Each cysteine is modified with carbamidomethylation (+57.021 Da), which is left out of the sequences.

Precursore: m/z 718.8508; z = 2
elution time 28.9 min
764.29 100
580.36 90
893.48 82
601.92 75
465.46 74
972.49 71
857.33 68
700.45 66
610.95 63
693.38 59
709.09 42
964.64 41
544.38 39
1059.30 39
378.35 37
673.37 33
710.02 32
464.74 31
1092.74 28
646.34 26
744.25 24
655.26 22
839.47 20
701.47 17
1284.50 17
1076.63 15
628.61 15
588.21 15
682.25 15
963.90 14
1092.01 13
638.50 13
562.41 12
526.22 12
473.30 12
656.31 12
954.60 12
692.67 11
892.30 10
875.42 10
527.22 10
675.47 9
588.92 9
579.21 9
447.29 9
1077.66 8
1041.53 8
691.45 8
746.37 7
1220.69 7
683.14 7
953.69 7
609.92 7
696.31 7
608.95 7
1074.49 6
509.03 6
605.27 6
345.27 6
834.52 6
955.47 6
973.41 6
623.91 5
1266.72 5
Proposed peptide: SEQQAEALDSPQK[+6.0201], 99%
Mods: a heavy SILAC label on K13
Formula: C52[13C]6H95N17O25
Monoisotopic mass: 1435.6886 Da
Precursor error: -1.1 ppm
Explained intensity: 66%
Backbone bonds with an ion: 10 of 12
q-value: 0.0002
Protein: Leucine-rich repeat flightless-interacting protein 1 (Lrrfip1, Q3UZ39)
Residues the ladder does not order: S1-E2, P11-Q12
Assignments:
345.27,b_3
378.35,y_3
447.29,y_4-18 or y_8^2
465.46,y_4
473.30,b_4
526.22,b_5-18
544.38,b_5
562.41,y_5-18
580.36,y_5
610.95,y_11^2
655.26,b_6-18
673.37,b_6
675.47,y_12^2 or y_6-18
693.38,y_6
744.25,b_7
746.37,y_7-18
764.29,y_7
839.47,b_8-18
857.33,b_8
875.42,y_8-18
893.48,y_8
954.60,b_9-18
964.64,y_9
972.49,b_9
973.41,b_9 M+1
1041.53,b_10-18
1059.30,b_10
1074.49,y_10-18
1092.74,y_10
1220.69,y_11
1266.72,b_12-18
1284.50,b_12

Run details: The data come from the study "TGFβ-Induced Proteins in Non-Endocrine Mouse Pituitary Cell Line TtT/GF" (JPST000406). Sample organism: Mus musculus. Experimental condition: strain: TtT/GF; material: cultured cells; silac mix: vehicle (light) and TGFβ (heavy); fraction: fraction 2. Protease: trypsin. Mass spectrometer: LTQ Orbitrap. Fragment masses are of low resolution, good to about 0.5 m/z.